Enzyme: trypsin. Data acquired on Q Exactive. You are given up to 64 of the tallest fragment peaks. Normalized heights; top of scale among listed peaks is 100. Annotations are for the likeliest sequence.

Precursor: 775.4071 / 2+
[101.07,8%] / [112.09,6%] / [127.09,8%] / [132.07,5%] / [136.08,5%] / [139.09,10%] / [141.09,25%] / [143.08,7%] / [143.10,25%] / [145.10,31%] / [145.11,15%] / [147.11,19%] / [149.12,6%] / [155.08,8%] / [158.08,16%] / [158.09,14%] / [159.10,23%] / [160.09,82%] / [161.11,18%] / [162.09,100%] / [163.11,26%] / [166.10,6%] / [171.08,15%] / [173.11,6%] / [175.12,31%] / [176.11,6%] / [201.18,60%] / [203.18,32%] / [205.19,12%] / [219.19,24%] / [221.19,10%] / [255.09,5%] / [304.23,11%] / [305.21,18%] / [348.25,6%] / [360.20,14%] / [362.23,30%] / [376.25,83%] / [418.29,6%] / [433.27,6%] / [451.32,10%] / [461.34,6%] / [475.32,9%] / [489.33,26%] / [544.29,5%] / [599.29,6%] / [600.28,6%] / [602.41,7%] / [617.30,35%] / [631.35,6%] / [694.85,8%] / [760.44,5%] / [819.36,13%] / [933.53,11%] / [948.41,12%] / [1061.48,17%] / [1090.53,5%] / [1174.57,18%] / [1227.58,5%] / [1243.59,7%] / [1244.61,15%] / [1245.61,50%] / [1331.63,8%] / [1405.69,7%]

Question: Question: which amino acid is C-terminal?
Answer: R (arginine).

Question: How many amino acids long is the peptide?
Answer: Its length is 11 residues.

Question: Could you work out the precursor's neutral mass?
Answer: Take the m/z, subtract 1.00728, multiply what remains by 2, and you get 1548.800 Da.

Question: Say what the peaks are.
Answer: 175.12 y1 +R, 360.20 y3 +QG, 617.30 y5 +QE, 819.36 y7 +SD, 948.41 y8 +E, 1061.48 y9 +I, 1174.57 y10 +I, 376.25 b1 +[+304.2054]-A, 489.33 b2 +I, 602.41 b3 +I, 933.53 b6 +ESD, 158.09 y1-NH3, 599.29 y5-H2O, 600.28 y5-NH3, 348.25 a1, 461.34 a2, 101.07 Imm-Q, 112.09 Imm-R-NH3, 305.21 cleaved tag

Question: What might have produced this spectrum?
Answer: [+304.2054]-AIIESDQEQGR, probability 99%

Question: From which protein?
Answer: Secernin-1 (SCRN1, Q12765), residues 356 to 366.

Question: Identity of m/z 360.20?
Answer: Peak m/z 360.20 -> y3: the last 3 residues (QGR), charge 1+.

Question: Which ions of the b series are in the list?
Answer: b1, b2, b3 and b6.